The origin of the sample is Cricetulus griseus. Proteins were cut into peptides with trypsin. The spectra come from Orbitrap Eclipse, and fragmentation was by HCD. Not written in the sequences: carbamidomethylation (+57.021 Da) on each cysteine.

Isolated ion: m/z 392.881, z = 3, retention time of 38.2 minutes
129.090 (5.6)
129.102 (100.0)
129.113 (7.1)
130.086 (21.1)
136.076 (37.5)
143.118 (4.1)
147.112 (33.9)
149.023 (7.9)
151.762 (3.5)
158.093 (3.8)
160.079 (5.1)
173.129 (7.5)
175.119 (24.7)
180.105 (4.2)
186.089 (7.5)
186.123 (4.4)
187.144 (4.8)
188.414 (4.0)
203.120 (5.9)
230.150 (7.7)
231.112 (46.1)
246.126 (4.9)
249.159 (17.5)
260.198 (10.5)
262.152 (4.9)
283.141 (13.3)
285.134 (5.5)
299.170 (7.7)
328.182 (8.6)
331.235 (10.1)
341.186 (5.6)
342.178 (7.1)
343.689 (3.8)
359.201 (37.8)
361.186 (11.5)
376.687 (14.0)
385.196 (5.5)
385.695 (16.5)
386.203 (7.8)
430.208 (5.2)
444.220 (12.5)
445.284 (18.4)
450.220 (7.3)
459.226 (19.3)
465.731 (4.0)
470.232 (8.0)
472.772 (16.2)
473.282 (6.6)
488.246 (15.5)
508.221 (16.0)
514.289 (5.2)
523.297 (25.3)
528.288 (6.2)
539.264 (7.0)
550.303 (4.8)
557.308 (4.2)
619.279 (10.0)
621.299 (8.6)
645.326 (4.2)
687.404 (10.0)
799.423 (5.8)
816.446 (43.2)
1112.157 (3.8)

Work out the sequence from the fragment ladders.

With a charge of 3+, the precursor at m/z 392.881 amounts to 1175.621 Da as a neutral molecule.

y ions in order from the C-terminus, measured from water plus a proton (19.018):
y1 147.112: +128.094 = K
y2 260.198: +113.086 = L/I
y3 331.235: +71.037 = A
y4 445.284: +114.049 = N
y6 687.404: +242.120 = a gap (could be E + L/I, or K + N, or N + Q, in either order)
y7 816.446: +129.042 = E
From the last y ion up to MH+: 360.18 = a gap, left open

The b-ion series, read from the N-terminus, with a start of 1.007 (one proton):
b 361.186: +360.179 = a gap, left open
b 619.279: +258.093 = a mass that would fit E + E

Across the two ladders, b 619.279 to the complement of y 687.404: 129.05 = E
Across the two ladders, b 619.279 to the complement of y 445.284: 113.07 = L/I

So far the sequence reads {360.179}EELNALK, with masses in place of the unread parts. Leu and Ile weigh the same, so both are written L.

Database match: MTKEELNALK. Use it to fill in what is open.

MTK weighs 360.183, for the gap of 360.179.
Total: 1175.622 Da calculated, 1175.621 Da from the precursor.

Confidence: almost certain, 99%
Annotated peaks:
129.10	y1-H2O+
130.09	y1-NH3+
147.11	y1+
260.20	y2+
299.17	int LNA
331.24	y3+
361.19	b3+
445.28	y4+
450.22	b8-H2O++
459.23	b8++
472.77	y8++
514.29	y9-H2O++
523.30	y9++
619.28	b5+
687.40	y6+
799.42	y7-NH3+
816.45	y7+